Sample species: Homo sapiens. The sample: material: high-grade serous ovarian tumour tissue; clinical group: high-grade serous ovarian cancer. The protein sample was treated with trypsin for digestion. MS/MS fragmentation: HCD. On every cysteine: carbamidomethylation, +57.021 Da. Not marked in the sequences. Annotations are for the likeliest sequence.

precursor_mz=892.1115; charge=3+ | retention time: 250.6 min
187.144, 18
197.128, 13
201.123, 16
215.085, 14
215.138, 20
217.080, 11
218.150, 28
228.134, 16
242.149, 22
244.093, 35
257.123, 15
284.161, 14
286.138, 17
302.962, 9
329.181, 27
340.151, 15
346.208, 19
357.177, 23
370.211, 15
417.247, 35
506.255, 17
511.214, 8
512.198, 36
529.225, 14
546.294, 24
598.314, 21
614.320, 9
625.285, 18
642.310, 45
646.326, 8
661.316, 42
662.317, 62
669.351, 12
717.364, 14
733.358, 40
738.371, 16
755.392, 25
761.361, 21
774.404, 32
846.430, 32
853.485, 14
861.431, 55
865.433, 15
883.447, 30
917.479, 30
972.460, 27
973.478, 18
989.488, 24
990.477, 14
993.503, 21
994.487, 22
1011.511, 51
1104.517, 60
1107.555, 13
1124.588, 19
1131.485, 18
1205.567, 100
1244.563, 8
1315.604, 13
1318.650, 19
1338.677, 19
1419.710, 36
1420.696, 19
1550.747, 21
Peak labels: 187.144 TI-CO internal | 197.128 TI-H2O internal | 201.123 y2-NH3 | 215.138 TI internal | 217.080 TD internal | 218.150 y2 | 242.149 LQ internal | 244.093 b2 | 257.123 QQ internal | 286.138 DIG internal | 329.181 a3 | 340.151 b3-NH3 | 346.208 y3 | 357.177 b3 | 370.211 LQQ internal | 417.247 y4 | 511.214 b5-H2O | 512.198 b5-NH3 | 529.225 b5 | 625.285 b6-NH3 | 642.310 b6 | 661.316 y6 | 738.371 b7-NH3 | 755.392 b7 | 774.404 y7 | 861.431 y8 | 883.447 b8 | 972.460 y9-NH3 | 989.488 y9 | 993.503 b9-H2O | 994.487 b9-NH3 | 1011.511 b9 | 1104.517 y10 | 1124.588 b10 | 1205.567 y11 | 1318.650 y12 | 1338.677 b12-H2O | 1550.747 y14
Sequences that fit:
1. QDIGDILQQIMTITDQSLDEAQAK - very high
Modified residues: none | Chemical formula: C112H188N30O43S | Matched intensity: 67% | Source protein: Pre-B-cell leukemia transcription factor 2 (PBX2, P40425) | Residues: 51-74 | Organism: Homo sapiens | Observed mass: 2673.313 Da | Order taken from the database: Q1-D2, G4-D5, M11-T12, D19-E20, A23-K24